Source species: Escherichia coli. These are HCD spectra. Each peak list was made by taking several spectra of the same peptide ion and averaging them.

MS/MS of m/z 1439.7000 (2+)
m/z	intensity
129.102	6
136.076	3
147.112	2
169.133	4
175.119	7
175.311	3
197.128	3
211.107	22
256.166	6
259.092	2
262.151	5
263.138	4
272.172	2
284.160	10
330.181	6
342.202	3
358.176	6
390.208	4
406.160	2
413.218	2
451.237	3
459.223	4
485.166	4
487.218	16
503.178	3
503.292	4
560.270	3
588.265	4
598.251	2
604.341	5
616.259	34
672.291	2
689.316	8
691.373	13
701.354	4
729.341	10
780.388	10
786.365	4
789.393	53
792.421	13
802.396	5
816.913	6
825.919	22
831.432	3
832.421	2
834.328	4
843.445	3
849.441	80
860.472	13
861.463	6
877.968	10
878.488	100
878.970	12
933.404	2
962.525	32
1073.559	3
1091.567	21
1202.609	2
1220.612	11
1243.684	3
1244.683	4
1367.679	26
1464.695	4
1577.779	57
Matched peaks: y8 (849.441); y9 (962.525); y12 (1367.679); y10 (1091.567); y7 (792.421); y6 (691.373); y11 (1220.612); y1 (175.119); y5 (604.341); y2 (262.151); y3 (390.208); y4 (503.292); y8-H2O (831.432); y10-H2O (1073.559); y8-NH3 (832.421); FEE internal (406.160); y11-H2O (1202.609)
Ranking:
- EIEGFGEVFRM[+15.9949]LSFEEIGTSTLQSR, probability 99%
Modifications: oxidation on M11; Elemental formula: C126H196N32O43S; Order not shown by the fragments: E1-S13